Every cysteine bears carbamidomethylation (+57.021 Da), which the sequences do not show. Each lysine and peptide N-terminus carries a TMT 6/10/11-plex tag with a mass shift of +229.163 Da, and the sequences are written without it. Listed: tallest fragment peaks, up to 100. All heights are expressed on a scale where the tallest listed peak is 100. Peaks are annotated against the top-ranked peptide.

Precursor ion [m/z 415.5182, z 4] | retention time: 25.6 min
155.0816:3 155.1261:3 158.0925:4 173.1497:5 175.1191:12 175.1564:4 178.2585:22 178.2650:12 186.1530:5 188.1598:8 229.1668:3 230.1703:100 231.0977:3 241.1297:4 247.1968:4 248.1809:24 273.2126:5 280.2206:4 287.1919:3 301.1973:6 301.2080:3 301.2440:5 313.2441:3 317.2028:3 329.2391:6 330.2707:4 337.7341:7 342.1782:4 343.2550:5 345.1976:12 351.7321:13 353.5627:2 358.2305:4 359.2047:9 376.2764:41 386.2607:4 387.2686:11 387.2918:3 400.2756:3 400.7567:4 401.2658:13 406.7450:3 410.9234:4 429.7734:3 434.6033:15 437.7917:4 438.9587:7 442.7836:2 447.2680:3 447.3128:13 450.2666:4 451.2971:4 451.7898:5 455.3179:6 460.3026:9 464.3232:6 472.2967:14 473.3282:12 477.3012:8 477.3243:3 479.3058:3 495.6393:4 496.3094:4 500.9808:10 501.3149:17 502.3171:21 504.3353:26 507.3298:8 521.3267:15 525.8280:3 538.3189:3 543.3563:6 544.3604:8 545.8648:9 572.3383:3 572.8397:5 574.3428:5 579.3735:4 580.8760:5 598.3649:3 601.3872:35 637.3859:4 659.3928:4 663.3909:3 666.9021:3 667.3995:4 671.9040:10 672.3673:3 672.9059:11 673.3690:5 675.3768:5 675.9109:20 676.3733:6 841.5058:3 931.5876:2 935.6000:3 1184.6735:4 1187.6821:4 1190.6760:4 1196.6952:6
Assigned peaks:
230.1703: whole tag
301.1973: y4++
317.2028: a1
345.1976: b1
351.7321: b2++
353.5627: b5+++
376.2764: y1
401.2658: b3++
429.7734: y6++
438.9587: y8+++
442.7836: b4-H2O++
447.3128: y2
451.7898: b4++
479.3058: y7++
504.3353: y3
521.3267: b5-NH3++
598.3649: b7-NH3++
601.3872: y4
841.5058: y6-NH3
Call: DKVTRPGAK - 99%
Modifications: only the fixed ones | Molecular formula: C65[13C]12H134N17[15N]3O19 | Cleavages seen: 8 of 8 | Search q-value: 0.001 | Precursor neutral mass: 1658.044 Da | Order not shown by the fragments: none

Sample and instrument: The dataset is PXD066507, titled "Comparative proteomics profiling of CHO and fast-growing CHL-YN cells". The specimen is from Cricetulus griseus. Sample conditions: tmt channels: CHO-K1-IgG cells, CHL-YN-IgG cells, lung tissue (triplicates); fraction: 24. Proteins were proteolysed with trypsin. Recorded with HCD fragmentation (instrument: Orbitrap Fusion Lumos).